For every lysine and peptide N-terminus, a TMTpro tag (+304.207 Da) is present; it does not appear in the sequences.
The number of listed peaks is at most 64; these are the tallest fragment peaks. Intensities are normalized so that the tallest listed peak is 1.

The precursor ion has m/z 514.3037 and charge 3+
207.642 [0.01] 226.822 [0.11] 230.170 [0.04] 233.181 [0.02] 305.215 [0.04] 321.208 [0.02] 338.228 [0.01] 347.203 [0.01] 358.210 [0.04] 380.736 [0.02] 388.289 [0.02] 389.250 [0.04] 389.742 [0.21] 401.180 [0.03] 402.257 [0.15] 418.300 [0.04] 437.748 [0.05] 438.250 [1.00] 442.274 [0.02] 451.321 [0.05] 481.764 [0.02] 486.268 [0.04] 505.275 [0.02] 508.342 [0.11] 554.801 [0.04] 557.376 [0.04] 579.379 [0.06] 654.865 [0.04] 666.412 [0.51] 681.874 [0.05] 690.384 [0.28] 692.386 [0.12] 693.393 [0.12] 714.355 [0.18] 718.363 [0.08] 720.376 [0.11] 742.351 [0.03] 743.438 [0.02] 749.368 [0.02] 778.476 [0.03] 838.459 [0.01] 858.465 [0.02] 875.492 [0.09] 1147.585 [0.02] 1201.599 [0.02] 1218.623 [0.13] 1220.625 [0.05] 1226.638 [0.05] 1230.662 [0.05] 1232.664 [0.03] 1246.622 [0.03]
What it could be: {"LREGN[Deamidated]SAGK": "99%"}
PTMs: deamidation on N5 | Formula: C53[13C]14H115N15[15N]4O21 | Calculated mass: 1539.8866 Da | Precursor neutral mass: 1539.889 Da | Residues whose order the peaks leave open: R2-E3
Annotation:
m/z 305.215: tag ion
m/z 380.736: b4^2
m/z 418.300: b1
m/z 438.250: b5^2
m/z 451.321: y1
m/z 481.764: b6^2
m/z 508.342: y2
m/z 557.376: b2-17
m/z 579.379: y3
m/z 666.412: y4
m/z 743.438: b4-17
m/z 838.459: y6
m/z 858.465: b5-17
m/z 875.492: b5

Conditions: The digestion used trypsin. What were the spectra measured on? Orbitrap Fusion Lumos.